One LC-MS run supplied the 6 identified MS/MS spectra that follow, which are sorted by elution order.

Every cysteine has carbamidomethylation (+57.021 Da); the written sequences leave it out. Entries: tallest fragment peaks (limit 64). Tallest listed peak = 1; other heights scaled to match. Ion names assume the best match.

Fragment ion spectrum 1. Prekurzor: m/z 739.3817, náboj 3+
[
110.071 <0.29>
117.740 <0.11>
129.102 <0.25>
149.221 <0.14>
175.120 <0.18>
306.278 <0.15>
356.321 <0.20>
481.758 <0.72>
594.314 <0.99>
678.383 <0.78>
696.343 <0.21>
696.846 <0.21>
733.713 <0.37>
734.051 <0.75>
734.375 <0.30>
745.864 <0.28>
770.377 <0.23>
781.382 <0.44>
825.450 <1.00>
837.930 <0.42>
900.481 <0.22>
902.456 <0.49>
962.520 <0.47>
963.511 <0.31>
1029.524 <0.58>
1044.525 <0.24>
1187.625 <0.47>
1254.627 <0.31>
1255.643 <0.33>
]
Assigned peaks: 110.071 is imm(H); 175.120 is y1; 481.758 is y8^2; 594.314 is y10^2; 678.383 is y6; 696.343 is b13^2; 696.846 is b13^2+i; 733.713 is p-NH3^3; 734.051 is p-NH3^3+i; 745.864 is y13^2; 781.382 is y14^2; 825.450 is y7; 837.930 is y15^2; 900.481 is b9; 902.456 is y16^2; 962.520 is y8; 1029.524 is b10; 1044.525 is y19^2; 1187.625 is y10; 1254.627 is b12
Best hit: KGNIELASSEPQHFTTTVTR (almost certain, 99%)
PTMs: none
Backbone bonds with an ion: 11 of 19

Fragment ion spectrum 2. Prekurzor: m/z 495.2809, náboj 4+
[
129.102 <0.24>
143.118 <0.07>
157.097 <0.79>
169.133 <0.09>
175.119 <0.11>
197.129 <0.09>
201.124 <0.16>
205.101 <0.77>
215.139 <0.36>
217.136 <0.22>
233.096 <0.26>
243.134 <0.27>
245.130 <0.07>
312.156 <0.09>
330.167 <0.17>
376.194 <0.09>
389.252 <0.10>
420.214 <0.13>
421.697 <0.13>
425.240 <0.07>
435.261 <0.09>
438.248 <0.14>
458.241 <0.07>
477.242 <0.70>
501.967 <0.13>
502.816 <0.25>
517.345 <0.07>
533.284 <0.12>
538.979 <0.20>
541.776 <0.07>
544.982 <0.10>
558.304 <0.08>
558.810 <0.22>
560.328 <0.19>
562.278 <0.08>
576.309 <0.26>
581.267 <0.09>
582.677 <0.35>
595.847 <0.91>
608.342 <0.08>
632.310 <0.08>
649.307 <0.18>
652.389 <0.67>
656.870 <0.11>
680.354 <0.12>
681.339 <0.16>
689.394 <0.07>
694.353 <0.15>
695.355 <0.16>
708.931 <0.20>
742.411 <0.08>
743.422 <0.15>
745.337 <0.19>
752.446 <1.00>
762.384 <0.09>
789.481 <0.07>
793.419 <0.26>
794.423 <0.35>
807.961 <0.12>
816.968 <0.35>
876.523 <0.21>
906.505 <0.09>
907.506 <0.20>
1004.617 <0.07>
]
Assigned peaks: 175.119 is y1; 197.129 is int. TL-H2O; 201.124 is int. SL; 205.101 is a2; 215.139 is int. TL; 217.136 is int. ML-CO; 233.096 is b2; 243.134 is int. LE; 245.130 is int. ML; 312.156 is int. LES-H2O; 330.167 is int. LES; 389.252 is y3; 435.261 is y12^3; 501.967 is y14^3; 502.816 is y9^2; 517.345 is y4; 544.982 is y15^3; 560.328 is y10^2; 582.677 is y16^3; 595.847 is y11^2; 652.389 is y12^2; 708.931 is y13^2; 752.446 is y14^2; 807.961 is y15-H2O^2; 816.968 is y15^2; 876.523 is y8; 1004.617 is y9
Best hit: TMLESLIADKSGSKKTLR (almost certain, 99%)
PTMs: none
Backbone bonds with an ion: 12 of 17

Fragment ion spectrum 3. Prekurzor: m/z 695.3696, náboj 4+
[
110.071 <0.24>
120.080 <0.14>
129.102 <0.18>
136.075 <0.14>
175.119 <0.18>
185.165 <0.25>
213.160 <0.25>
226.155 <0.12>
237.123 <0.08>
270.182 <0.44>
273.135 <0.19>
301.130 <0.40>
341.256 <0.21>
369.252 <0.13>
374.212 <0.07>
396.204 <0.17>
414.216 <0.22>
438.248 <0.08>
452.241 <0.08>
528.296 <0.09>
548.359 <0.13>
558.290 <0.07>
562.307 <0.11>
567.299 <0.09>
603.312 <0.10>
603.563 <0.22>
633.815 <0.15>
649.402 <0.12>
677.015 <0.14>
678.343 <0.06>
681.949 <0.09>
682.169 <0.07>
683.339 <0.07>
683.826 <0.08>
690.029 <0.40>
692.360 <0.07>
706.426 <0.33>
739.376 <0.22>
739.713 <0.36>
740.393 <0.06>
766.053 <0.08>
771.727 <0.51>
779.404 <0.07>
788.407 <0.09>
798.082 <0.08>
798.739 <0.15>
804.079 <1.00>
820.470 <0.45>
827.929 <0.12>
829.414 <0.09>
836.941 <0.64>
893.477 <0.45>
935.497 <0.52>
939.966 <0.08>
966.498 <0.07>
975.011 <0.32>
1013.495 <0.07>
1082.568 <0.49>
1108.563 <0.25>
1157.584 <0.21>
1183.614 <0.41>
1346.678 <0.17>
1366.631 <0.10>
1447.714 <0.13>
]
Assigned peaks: 110.071 is imm(H); 120.080 is imm(F); 175.119 is y1; 185.165 is a2; 213.160 is b2; 270.182 is b3; 341.256 is a4; 369.252 is b4; 739.376 is y18^3; 739.713 is y18^3+i; 771.727 is y19^3; 804.079 is y20^3; 829.414 is y7; 1108.563 is y18^2
Best hit: VLGVPPPQIFWKKENESLTHSTDR (highly likely, 90%)
PTMs: none
Backbone bonds with an ion: 7 of 23

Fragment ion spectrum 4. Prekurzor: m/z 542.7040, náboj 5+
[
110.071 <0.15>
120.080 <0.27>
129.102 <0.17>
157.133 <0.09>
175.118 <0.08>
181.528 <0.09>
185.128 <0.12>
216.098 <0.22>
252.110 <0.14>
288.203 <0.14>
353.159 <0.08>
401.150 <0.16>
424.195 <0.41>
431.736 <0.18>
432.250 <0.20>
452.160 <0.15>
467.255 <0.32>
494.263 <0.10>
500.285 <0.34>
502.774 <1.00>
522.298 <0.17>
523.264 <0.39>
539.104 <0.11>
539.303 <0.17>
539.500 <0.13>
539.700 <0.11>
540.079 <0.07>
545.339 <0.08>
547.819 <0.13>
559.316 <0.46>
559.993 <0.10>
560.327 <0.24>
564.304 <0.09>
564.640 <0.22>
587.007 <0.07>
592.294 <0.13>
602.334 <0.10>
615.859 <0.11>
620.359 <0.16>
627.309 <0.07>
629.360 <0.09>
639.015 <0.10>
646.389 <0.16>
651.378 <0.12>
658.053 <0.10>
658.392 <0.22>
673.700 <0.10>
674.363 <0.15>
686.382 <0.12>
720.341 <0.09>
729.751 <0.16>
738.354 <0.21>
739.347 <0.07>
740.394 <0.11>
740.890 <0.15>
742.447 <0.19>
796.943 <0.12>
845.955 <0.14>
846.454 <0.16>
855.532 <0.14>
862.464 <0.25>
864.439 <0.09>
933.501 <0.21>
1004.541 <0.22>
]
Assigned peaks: 110.071 is imm(H); 157.133 is int. AL-CO; 175.118 is y1; 185.128 is int. AL; 216.098 is int. NT; 252.110 is b2; 353.159 is b3; 424.195 is b4; 431.736 is y7^2; 467.255 is y8^2; 494.263 is y9-NH3^2; 502.774 is y9^2; 523.264 is b5; 539.104 is p-H2O^5; 539.303 is p-NH3^5; 539.500 is p-NH3^5+i; 539.700 is p-NH3^5+2i; 545.339 is y4; 559.316 is y10^2; 615.859 is y11^2; 620.359 is y17^3; 629.360 is y5-NH3; 646.389 is y5; 651.378 is y12^2; 658.053 is y18^3; 658.392 is y18^3+i; 720.341 is b7-H2O; 729.751 is y20^3; 738.354 is b7; 740.394 is b14^2; 740.890 is b14^2+i; 796.943 is b15^2; 862.464 is y7; 933.501 is y8; 1004.541 is y9
Best hit: HNTAVSQLTKAKEALIAASETLKER (almost certain, 99%)
PTMs: none
Backbone bonds with an ion: 15 of 24

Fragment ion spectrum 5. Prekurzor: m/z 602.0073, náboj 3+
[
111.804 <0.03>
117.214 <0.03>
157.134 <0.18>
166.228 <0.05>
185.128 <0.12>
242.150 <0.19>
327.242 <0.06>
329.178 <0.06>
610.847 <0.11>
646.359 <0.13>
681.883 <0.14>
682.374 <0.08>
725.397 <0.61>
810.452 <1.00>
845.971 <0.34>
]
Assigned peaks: 157.134 is a2; 185.128 is b2; 242.150 is b3; 610.847 is y11^2; 646.359 is y12^2; 681.883 is y13^2; 725.397 is y14^2; 810.452 is y16^2; 845.971 is y17^2
Best hit: LAGLSAALLRTDSFVGGR (highly likely, 90%)
PTMs: none
Backbone bonds with an ion: 7 of 17

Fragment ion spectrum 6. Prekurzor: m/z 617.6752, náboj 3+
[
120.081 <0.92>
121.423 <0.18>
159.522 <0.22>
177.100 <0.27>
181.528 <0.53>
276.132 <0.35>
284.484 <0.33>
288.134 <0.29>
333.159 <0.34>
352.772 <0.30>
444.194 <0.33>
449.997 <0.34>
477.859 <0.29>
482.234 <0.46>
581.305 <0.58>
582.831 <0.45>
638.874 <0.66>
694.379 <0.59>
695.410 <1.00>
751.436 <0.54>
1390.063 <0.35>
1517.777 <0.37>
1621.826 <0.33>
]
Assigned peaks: 120.081 is imm(F); 276.132 is int. FQ; 444.194 is b4-H2O; 482.234 is y4; 581.305 is y5; 638.874 is y11^2; 694.379 is y6; 695.410 is y12^2
Best hit: EGFQLLLNNKLVYGSR (highly likely, 90%)
PTMs: none
Backbone bonds with an ion: 5 of 15

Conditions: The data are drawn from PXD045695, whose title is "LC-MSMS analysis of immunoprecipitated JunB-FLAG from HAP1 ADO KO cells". The sample was obtained from Homo sapiens. Sample details: strain: HAP1; material: cells; genotype: ADO knockout, transfected with JUNB-FLAG plasmid; health: chronic myelogenous leukemia derived cell line; treatment: non-targeting control siRNA; dose: 25 nM siRNA; medium: IMDM; extract: JUNB-FLAG immunoprecipitation (Flag-Trap), Arg-C digest. Measured on Orbitrap Eclipse (HCD).